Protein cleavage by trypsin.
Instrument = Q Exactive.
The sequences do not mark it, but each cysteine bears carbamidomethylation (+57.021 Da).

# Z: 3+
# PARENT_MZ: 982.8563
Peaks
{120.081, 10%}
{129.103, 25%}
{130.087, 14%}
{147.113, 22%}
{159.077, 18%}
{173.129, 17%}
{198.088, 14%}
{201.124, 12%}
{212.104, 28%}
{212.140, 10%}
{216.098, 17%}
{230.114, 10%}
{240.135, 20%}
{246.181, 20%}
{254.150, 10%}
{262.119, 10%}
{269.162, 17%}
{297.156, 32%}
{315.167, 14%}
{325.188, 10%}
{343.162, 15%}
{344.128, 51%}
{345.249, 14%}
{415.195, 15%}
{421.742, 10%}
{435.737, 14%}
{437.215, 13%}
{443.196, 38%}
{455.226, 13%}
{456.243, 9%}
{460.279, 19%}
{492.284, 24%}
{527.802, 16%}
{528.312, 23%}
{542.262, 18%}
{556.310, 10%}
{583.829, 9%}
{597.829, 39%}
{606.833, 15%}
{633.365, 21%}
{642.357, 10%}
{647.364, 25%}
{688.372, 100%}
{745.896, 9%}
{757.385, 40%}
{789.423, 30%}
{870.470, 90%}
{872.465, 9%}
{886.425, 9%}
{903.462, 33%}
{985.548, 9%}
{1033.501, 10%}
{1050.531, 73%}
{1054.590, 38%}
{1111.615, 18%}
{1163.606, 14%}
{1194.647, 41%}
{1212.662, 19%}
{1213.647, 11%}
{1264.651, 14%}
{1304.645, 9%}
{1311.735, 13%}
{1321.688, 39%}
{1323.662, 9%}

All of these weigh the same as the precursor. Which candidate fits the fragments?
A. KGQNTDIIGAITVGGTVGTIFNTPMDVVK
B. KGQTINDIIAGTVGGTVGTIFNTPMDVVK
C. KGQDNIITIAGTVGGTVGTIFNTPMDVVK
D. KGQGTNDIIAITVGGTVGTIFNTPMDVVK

Option B. Matches (b and y ions) = 20 for A, 25 for B, 22 for C and 17 for D.

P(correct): 99%
What each peak is: 147.113: y1 | 246.181: y2 | 345.249: y3 | 173.129: y3++ | 460.279: y4 | 688.372: y6 | 789.423: y7 | 903.462: y8 | 1050.531: y9 | 1163.606: y10 | 1264.651: y11 | 1321.688: y12 | 528.312: b5 | 642.357: b6 | 757.385: b7 | 870.470: b8 | 435.737: b8++ | 492.284: b9++ | 1054.590: b10 | 527.802: b10++ | 1111.615: b11 | 556.310: b11++ | 1212.662: b12 | 606.833: b12++ | 1311.735: b13 | 129.103: y1-H2O | 130.087: y1-NH3 | 886.425: y8-NH3 | 1033.501: y9-NH3 | 1304.645: y12-NH3 | 297.156: b3-NH3 | 1194.647: b12-H2O | 597.829: b12-H2O++ | 647.364: b13-H2O++ | 159.077: internal-GT | 198.088: internal-NT-H2O | 201.124: internal-TV | 212.104: internal-QT-H2O | 216.098: internal-NT | 230.114: internal-QT | 262.119: internal-FN | 315.167: internal-GTVG | 343.162: internal-IND | 344.128: internal-PMD | 443.196: internal-PMDV | 456.243: internal-INDI | 542.262: internal-PMDVV | 120.081: immonium F